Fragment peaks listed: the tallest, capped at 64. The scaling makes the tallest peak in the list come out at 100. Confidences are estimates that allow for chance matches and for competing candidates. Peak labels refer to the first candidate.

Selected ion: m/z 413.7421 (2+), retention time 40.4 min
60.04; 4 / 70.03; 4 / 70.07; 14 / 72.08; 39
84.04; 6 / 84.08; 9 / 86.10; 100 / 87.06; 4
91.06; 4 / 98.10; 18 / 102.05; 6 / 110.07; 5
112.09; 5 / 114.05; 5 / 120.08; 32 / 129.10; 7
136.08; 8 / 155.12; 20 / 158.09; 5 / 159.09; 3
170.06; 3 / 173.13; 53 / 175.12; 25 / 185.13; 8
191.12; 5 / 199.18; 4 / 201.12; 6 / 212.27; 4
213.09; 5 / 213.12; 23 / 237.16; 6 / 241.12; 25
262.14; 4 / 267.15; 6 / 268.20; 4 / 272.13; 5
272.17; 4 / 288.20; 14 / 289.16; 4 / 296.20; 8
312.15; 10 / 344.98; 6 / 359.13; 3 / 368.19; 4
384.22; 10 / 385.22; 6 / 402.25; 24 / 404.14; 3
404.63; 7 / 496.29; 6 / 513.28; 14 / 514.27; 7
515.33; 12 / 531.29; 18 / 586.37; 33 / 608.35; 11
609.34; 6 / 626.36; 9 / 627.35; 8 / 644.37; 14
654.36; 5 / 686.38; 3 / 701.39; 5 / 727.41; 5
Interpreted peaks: y1 (175.12) | y2 (289.16) | y3 (402.25) | y4 (515.33) | y5 (586.37) | y6 (701.39) | b2 (241.12) | b3 (312.15) | y1-NH3 (158.09) | y2-NH3 (272.13) | y3-NH3 (385.22) | a1 (98.10) | a2 (213.12) | AI internal (185.13) | immonium V (72.08) | immonium L/I (86.10) | immonium N (87.06) | immonium R-NH3 (112.09)
Putative peptide: (+26)-VDAILNR (0.85)
PTMs: an acetaldehyde adduct on the N-terminus | Calculated monoisotopic mass: 825.4709 Da | Error: -1.5 ppm | Intensity explained: 47% | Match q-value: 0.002 | Neutral mass: 825.470 Da

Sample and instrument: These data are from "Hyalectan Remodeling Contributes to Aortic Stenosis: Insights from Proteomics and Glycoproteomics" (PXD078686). Derived from Homo sapiens. Proteins were subjected to digestion with trypsin. Note that the data were acquired on Q Exactive HF with HCD fragmentation.